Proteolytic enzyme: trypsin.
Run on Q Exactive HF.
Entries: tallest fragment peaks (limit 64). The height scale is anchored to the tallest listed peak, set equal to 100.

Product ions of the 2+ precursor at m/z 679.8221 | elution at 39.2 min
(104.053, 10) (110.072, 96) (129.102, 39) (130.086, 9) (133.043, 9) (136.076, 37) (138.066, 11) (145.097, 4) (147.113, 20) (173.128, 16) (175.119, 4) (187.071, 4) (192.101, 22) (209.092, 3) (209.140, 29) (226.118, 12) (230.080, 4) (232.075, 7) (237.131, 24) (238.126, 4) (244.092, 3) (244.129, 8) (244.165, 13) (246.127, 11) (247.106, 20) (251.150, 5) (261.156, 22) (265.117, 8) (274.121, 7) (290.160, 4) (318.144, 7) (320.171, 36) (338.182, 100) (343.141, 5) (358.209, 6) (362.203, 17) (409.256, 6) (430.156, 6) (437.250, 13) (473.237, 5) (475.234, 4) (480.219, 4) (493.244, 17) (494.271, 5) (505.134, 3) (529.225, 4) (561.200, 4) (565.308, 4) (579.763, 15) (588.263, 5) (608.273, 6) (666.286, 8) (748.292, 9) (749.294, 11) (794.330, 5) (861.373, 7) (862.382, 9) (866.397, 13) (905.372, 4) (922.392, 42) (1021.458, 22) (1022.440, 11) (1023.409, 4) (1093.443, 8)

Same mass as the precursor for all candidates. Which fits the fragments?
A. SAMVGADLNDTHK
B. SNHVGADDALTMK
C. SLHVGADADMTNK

C, that is, SLHVGADADMTNK.

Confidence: near certain, 99%
Fragment assignments: 147.113 [y1 +K], 261.156 [y2 +N], 362.203 [y3 +T], 493.244 [y4 +M], 608.273 [y5 +D], 794.330 [y7 +DA], 922.392 [y9 +GA], 1021.458 [y10 +V], 579.763 [y11++ +H], 338.182 [b3 +SLH], 437.250 [b4 +V], 494.271 [b5 +G], 565.308 [b6 +A], 866.397 [b9 +DAD], 129.102 [y1-H2O], 130.086 [y1-NH3], 244.129 [y2-NH3], 475.234 [y4-H2O], 905.372 [y9-NH3], 320.171 [b3-H2O], 173.128 [a2], 409.256 [a4], 187.071 [internal-AD], 244.092 [internal-GAD], 251.150 [internal-LH], 104.053 [immonium M], 110.072 [immonium H]